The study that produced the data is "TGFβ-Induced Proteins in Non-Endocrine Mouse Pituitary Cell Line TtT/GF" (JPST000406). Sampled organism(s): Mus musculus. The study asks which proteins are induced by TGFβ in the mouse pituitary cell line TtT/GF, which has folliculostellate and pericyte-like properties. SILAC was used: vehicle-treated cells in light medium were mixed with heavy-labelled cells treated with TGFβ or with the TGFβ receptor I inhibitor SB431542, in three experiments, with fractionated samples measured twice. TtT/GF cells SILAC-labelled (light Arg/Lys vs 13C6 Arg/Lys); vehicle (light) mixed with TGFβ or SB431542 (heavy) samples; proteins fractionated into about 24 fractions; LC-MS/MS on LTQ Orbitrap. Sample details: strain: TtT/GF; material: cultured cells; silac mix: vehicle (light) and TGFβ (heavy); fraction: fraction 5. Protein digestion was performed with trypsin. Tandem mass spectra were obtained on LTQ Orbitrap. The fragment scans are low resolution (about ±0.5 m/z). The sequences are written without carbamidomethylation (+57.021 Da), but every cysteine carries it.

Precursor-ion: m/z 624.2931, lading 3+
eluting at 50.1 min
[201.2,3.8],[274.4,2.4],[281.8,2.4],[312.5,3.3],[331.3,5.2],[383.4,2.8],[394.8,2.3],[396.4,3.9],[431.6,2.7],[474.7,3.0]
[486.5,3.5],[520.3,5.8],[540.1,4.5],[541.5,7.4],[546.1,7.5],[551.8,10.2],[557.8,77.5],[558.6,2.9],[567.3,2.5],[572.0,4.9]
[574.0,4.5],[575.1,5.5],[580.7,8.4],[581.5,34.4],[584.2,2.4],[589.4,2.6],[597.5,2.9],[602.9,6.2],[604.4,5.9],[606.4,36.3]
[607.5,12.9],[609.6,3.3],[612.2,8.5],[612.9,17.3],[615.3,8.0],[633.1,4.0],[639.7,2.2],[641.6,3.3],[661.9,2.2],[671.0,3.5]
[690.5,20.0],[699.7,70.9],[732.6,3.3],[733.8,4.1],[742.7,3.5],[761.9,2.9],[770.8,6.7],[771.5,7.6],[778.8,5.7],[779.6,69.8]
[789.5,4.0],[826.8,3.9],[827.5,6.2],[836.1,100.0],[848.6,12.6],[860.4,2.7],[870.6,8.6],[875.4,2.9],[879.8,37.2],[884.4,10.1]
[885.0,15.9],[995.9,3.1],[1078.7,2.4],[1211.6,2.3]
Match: LSLCGEESFGTGSDHIR[Label:13C(6)] (99%)
Mods: a heavy SILAC label on R17 | Formula: C71[13C]6H121N23O29S | Mass error: -2.6 ppm | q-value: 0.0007 | Source protein: Phosphoglucomutase-1 (Pgm1, Q9D0F9) | Position in protein: 371-387
Ion assignments:
[201.2,3.8] [b2],[274.4,2.4] [unassigned],[281.8,2.4] [unassigned],[312.5,3.3] [unassigned],[331.3,5.2] [unassigned],[383.4,2.8] [unassigned],[394.8,2.3] [unassigned],[396.4,3.9] [unassigned],[431.6,2.7] [unassigned],[474.7,3.0] [unassigned]
[486.5,3.5] [unassigned],[520.3,5.8] [unassigned],[540.1,4.5] [unassigned],[541.5,7.4] [unassigned],[546.1,7.5] [unassigned],[551.8,10.2] [y15-H2O^3],[557.8,77.5] [y15^3],[558.6,2.9] [unassigned],[567.3,2.5] [unassigned],[572.0,4.9] [unassigned]
[574.0,4.5] [unassigned],[575.1,5.5] [unassigned],[580.7,8.4] [y16-H2O^3],[581.5,34.4] [unassigned],[584.2,2.4] [unassigned],[589.4,2.6] [unassigned],[597.5,2.9] [unassigned],[602.9,6.2] [unassigned],[604.4,5.9] [unassigned],[606.4,36.3] [y11^2]
[607.5,12.9] [unassigned],[609.6,3.3] [unassigned],[612.2,8.5] [unassigned],[612.9,17.3] [unassigned],[615.3,8.0] [y5-H2O],[633.1,4.0] [unassigned],[639.7,2.2] [unassigned],[641.6,3.3] [unassigned],[661.9,2.2] [unassigned],[671.0,3.5] [y12^2]
[690.5,20.0] [y6],[699.7,70.9] [y13^2],[732.6,3.3] [unassigned],[733.8,4.1] [unassigned],[742.7,3.5] [unassigned],[761.9,2.9] [unassigned],[770.8,6.7] [unassigned],[771.5,7.6] [unassigned],[778.8,5.7] [unassigned],[779.6,69.8] [y14^2]
[789.5,4.0] [unassigned],[826.8,3.9] [unassigned],[827.5,6.2] [unassigned],[836.1,100.0] [y15^2],[848.6,12.6] [y8],[860.4,2.7] [unassigned],[870.6,8.6] [y16-H2O^2],[875.4,2.9] [unassigned],[879.8,37.2] [y16^2],[884.4,10.1] [unassigned]
[885.0,15.9] [unassigned],[995.9,3.1] [unassigned],[1078.7,2.4] [unassigned],[1211.6,2.3] [y11]